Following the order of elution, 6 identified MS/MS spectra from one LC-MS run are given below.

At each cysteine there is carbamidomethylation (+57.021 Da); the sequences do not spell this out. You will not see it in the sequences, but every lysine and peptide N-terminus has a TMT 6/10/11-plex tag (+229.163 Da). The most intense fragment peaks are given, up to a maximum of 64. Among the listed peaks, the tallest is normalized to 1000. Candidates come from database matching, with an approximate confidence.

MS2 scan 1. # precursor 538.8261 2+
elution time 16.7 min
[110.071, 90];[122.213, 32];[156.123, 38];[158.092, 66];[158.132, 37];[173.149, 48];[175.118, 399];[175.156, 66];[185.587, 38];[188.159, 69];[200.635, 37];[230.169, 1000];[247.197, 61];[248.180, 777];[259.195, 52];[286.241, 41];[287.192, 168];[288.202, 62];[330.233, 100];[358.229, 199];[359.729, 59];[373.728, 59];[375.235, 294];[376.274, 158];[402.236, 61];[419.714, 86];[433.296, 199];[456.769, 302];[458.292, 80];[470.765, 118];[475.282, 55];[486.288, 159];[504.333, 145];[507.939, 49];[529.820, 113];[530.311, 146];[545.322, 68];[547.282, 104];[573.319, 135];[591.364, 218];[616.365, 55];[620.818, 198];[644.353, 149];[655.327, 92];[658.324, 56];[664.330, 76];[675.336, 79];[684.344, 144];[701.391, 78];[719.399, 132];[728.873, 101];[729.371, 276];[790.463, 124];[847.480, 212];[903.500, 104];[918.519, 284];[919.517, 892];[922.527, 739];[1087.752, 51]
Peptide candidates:
1. GAQSAGK (secure, 98%)
Explained peaks:
[110.071, 90] ?;[122.213, 32] ?;[156.123, 38] ?;[158.092, 66] ?;[158.132, 37] ?;[173.149, 48] ?;[175.118, 399] ?;[175.156, 66] ?;[185.587, 38] ?;[188.159, 69] ?;[200.635, 37] ?;[230.169, 1000] tag ion;[247.197, 61] ?;[248.180, 777] ?;[259.195, 52] a1;[286.241, 41] ?;[287.192, 168] b1;[288.202, 62] ?;[330.233, 100] a2;[358.229, 199] b2;[359.729, 59] ?;[373.728, 59] ?;[375.235, 294] ?;[376.274, 158] y1;[402.236, 61] ?;[419.714, 86] ?;[433.296, 199] y2;[456.769, 302] ?;[458.292, 80] a3;[470.765, 118] ?;[475.282, 55] ?;[486.288, 159] b3;[504.333, 145] y3;[507.939, 49] ?;[529.820, 113] parent-H2O^2;[530.311, 146] parent-NH3^2;[545.322, 68] a4;[547.282, 104] ?;[573.319, 135] b4;[591.364, 218] y4;[616.365, 55] a5;[620.818, 198] ?;[644.353, 149] b5;[655.327, 92] ?;[658.324, 56] ?;[664.330, 76] ?;[675.336, 79] ?;[684.344, 144] b6-NH3;[701.391, 78] ?;[719.399, 132] ?;[728.873, 101] ?;[729.371, 276] ?;[790.463, 124] y6;[847.480, 212] ?;[903.500, 104] ?;[918.519, 284] ?;[919.517, 892] ?;[922.527, 739] ?;[1087.752, 51] ?

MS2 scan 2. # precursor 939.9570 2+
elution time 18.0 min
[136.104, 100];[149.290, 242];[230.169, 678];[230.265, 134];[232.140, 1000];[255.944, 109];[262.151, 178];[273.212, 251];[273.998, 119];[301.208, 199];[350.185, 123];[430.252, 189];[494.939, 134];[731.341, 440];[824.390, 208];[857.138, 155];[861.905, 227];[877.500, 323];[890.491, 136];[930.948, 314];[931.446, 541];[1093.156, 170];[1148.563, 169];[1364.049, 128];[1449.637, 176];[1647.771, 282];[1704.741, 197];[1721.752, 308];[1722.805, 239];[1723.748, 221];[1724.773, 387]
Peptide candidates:
1. AEGEDEEGKEDGR (probable, 90%)
Explained peaks:
[136.104, 100] ?;[149.290, 242] ?;[230.169, 678] tag ion;[230.265, 134] ?;[232.140, 1000] y2;[255.944, 109] ?;[262.151, 178] ?;[273.212, 251] a1;[273.998, 119] ?;[301.208, 199] b1;[350.185, 123] ?;[430.252, 189] b2;[494.939, 134] ?;[731.341, 440] b5;[824.390, 208] b11^2;[857.138, 155] ?;[861.905, 227] ?;[877.500, 323] ?;[890.491, 136] y6;[930.948, 314] parent-H2O^2;[931.446, 541] parent-NH3^2;[1093.156, 170] ?;[1148.563, 169] y8;[1364.049, 128] ?;[1449.637, 176] y11;[1647.771, 282] b11;[1704.741, 197] ?;[1721.752, 308] ?;[1722.805, 239] ?;[1723.748, 221] ?;[1724.773, 387] ?

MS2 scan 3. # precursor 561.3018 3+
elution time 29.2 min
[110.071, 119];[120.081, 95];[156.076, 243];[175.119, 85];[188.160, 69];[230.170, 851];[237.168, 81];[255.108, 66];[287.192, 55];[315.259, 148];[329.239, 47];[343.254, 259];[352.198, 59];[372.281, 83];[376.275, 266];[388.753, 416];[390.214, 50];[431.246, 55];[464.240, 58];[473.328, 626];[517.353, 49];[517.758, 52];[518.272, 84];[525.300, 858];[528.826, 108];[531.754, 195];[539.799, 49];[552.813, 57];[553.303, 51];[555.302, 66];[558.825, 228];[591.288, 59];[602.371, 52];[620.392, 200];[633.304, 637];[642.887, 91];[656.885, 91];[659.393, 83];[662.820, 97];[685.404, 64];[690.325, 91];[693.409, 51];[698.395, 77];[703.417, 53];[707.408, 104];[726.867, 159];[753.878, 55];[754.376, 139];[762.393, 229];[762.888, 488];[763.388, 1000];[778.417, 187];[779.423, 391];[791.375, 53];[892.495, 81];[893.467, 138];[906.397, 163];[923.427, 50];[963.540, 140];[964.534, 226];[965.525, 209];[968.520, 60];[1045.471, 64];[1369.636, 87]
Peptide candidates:
1. GGSSDGTDRFPK (secure, 99%)
Explained peaks:
[110.071, 119] ?;[120.081, 95] F immonium;[156.076, 243] ?;[175.119, 85] ?;[188.160, 69] ?;[230.170, 851] tag ion;[237.168, 81] y2^2;[255.108, 66] ?;[287.192, 55] b1;[315.259, 148] ?;[329.239, 47] ?;[343.254, 259] ?;[352.198, 59] ?;[372.281, 83] ?;[376.275, 266] y1;[388.753, 416] y4^2;[390.214, 50] ?;[431.246, 55] b3;[464.240, 58] ?;[473.328, 626] y2;[517.353, 49] ?;[517.758, 52] ?;[518.272, 84] b4;[525.300, 858] y7^2;[528.826, 108] ?;[531.754, 195] b9^2;[539.799, 49] ?;[552.813, 57] ?;[553.303, 51] ?;[555.302, 66] parent-H2O^3;[558.825, 228] ?;[591.288, 59] ?;[602.371, 52] ?;[620.392, 200] y3;[633.304, 637] b5;[642.887, 91] ?;[656.885, 91] ?;[659.393, 83] ?;[662.820, 97] ?;[685.404, 64] ?;[690.325, 91] b6;[693.409, 51] ?;[698.395, 77] ?;[703.417, 53] ?;[707.408, 104] ?;[726.867, 159] ?;[753.878, 55] ?;[754.376, 139] ?;[762.393, 229] ?;[762.888, 488] ?;[763.388, 1000] ?;[778.417, 187] ?;[779.423, 391] ?;[791.375, 53] b7;[892.495, 81] ?;[893.467, 138] ?;[906.397, 163] b8;[923.427, 50] ?;[963.540, 140] ?;[964.534, 226] ?;[965.525, 209] ?;[968.520, 60] ?;[1045.471, 64] b9-NH3;[1369.636, 87] ?

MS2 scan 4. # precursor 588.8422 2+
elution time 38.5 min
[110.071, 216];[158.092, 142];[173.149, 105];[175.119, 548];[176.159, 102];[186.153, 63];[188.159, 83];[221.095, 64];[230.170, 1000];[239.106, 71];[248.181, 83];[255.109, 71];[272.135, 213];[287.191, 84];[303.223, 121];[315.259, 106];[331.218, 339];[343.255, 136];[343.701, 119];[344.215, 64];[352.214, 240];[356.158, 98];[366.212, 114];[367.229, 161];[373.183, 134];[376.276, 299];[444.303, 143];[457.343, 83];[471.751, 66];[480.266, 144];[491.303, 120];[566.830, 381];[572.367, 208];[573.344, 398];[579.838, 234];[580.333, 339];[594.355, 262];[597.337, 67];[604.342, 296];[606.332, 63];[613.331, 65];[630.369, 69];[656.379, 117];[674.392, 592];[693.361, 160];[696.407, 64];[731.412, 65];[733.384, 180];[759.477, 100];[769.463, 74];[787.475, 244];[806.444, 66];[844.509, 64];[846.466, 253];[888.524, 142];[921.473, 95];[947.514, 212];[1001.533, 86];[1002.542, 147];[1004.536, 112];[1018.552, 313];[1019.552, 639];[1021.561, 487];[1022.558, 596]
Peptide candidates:
1. TLETITNR (secure, 99%)
Explained peaks:
[110.071, 216] ?;[158.092, 142] y1-NH3;[173.149, 105] ?;[175.119, 548] y1;[176.159, 102] ?;[186.153, 63] ?;[188.159, 83] ?;[221.095, 64] ?;[230.170, 1000] tag ion;[239.106, 71] ?;[248.181, 83] ?;[255.109, 71] ?;[272.135, 213] y2-NH3;[287.191, 84] ?;[303.223, 121] a1;[315.259, 106] ?;[331.218, 339] b1;[343.255, 136] ?;[343.701, 119] ?;[344.215, 64] ?;[352.214, 240] ?;[356.158, 98] ?;[366.212, 114] ?;[367.229, 161] ?;[373.183, 134] y3-NH3;[376.276, 299] ?;[444.303, 143] b2;[457.343, 83] ?;[471.751, 66] ?;[480.266, 144] ?;[491.303, 120] ?;[566.830, 381] ?;[572.367, 208] ?;[573.344, 398] b3;[579.838, 234] parent-H2O^2;[580.333, 339] parent-NH3^2;[594.355, 262] ?;[597.337, 67] ?;[604.342, 296] y5;[606.332, 63] ?;[613.331, 65] ?;[630.369, 69] ?;[656.379, 117] b4-H2O;[674.392, 592] b4;[693.361, 160] ?;[696.407, 64] ?;[731.412, 65] ?;[733.384, 180] y6;[759.477, 100] a5;[769.463, 74] b5-H2O;[787.475, 244] b5;[806.444, 66] ?;[844.509, 64] ?;[846.466, 253] y7;[888.524, 142] b6;[921.473, 95] ?;[947.514, 212] ?;[1001.533, 86] ?;[1002.542, 147] ?;[1004.536, 112] ?;[1018.552, 313] ?;[1019.552, 639] ?;[1021.561, 487] ?;[1022.558, 596] ?

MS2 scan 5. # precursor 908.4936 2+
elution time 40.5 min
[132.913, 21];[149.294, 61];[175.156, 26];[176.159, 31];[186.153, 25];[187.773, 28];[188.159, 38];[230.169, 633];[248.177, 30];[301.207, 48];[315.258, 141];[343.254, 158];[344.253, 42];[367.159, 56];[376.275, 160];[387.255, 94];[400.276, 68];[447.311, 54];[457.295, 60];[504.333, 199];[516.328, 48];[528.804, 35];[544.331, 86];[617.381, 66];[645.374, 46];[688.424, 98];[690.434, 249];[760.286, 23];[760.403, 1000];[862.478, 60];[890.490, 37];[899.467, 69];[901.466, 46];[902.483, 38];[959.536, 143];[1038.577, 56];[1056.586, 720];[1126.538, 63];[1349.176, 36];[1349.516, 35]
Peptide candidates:
1. IGGSTDPPGDSVGAK (secure, 99%)
Explained peaks:
[132.913, 21] ?;[149.294, 61] ?;[175.156, 26] ?;[176.159, 31] ?;[186.153, 25] ?;[187.773, 28] ?;[188.159, 38] ?;[230.169, 633] tag ion;[248.177, 30] ?;[301.207, 48] ?;[315.258, 141] a1;[343.254, 158] b1;[344.253, 42] ?;[367.159, 56] internal DPPG;[376.275, 160] y1;[387.255, 94] ?;[400.276, 68] b2;[447.311, 54] y2;[457.295, 60] b3;[504.333, 199] y3;[516.328, 48] ?;[528.804, 35] y9^2;[544.331, 86] b4;[617.381, 66] a5;[645.374, 46] b5;[688.424, 98] ?;[690.434, 249] y5;[760.286, 23] ?;[760.403, 1000] b6;[862.478, 60] y7;[890.490, 37] ?;[899.467, 69] ?;[901.466, 46] ?;[902.483, 38] ?;[959.536, 143] y8;[1038.577, 56] y9-H2O;[1056.586, 720] y9;[1126.538, 63] ?;[1349.176, 36] ?;[1349.516, 35] ?

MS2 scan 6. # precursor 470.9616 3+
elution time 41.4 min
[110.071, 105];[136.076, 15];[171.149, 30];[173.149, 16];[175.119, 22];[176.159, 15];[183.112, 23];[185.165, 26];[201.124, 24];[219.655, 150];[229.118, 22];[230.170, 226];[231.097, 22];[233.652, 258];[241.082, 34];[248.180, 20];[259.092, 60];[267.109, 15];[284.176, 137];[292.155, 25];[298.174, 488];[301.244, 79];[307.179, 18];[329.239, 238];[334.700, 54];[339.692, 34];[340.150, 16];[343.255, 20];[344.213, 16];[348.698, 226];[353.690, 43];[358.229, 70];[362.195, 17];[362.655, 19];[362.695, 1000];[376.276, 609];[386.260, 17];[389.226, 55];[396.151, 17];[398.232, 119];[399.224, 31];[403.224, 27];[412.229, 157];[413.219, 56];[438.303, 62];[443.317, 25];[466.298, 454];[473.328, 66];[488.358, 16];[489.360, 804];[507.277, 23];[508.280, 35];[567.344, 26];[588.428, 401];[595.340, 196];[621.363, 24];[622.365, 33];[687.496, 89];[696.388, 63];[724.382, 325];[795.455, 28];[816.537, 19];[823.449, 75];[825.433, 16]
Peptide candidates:
1. VHEEVVLK (secure, 99%)
Explained peaks:
[110.071, 105] H immonium;[136.076, 15] ?;[171.149, 30] ?;[173.149, 16] ?;[175.119, 22] ?;[176.159, 15] ?;[183.112, 23] ?;[185.165, 26] ?;[201.124, 24] internal EV-CO;[219.655, 150] ?;[229.118, 22] internal EV;[230.170, 226] tag ion;[231.097, 22] internal EE-CO;[233.652, 258] b2^2;[241.082, 34] internal EE-H2O;[248.180, 20] ?;[259.092, 60] internal EE;[267.109, 15] internal HE;[284.176, 137] ?;[292.155, 25] ?;[298.174, 488] b3^2;[301.244, 79] a1;[307.179, 18] ?;[329.239, 238] b1;[334.700, 54] ?;[339.692, 34] ?;[340.150, 16] ?;[343.255, 20] ?;[344.213, 16] ?;[348.698, 226] ?;[353.690, 43] b4-H2O^2;[358.229, 70] ?;[362.195, 17] ?;[362.655, 19] ?;[362.695, 1000] b4^2;[376.276, 609] y1;[386.260, 17] ?;[389.226, 55] ?;[396.151, 17] internal HEE;[398.232, 119] ?;[399.224, 31] ?;[403.224, 27] b5-H2O^2;[412.229, 157] b5^2;[413.219, 56] ?;[438.303, 62] a2;[443.317, 25] ?;[466.298, 454] b2;[473.328, 66] ?;[488.358, 16] ?;[489.360, 804] y2;[507.277, 23] ?;[508.280, 35] ?;[567.344, 26] a3;[588.428, 401] y3;[595.340, 196] b3;[621.363, 24] ?;[622.365, 33] ?;[687.496, 89] y4;[696.388, 63] a4;[724.382, 325] b4;[795.455, 28] a5;[816.537, 19] y5;[823.449, 75] b5;[825.433, 16] ?

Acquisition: The study covers Homo sapiens and Mus musculus. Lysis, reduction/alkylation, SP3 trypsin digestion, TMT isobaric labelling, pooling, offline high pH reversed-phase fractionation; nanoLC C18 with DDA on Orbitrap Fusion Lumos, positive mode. The sample: method: TMT isobaric labelling, high pH reversed-phase fractionation, nanoLC-MS/MS DDA; fraction: fraction 10. The peptides come from proteins digested with trypsin. The technique used to fragment the peptides was HCD.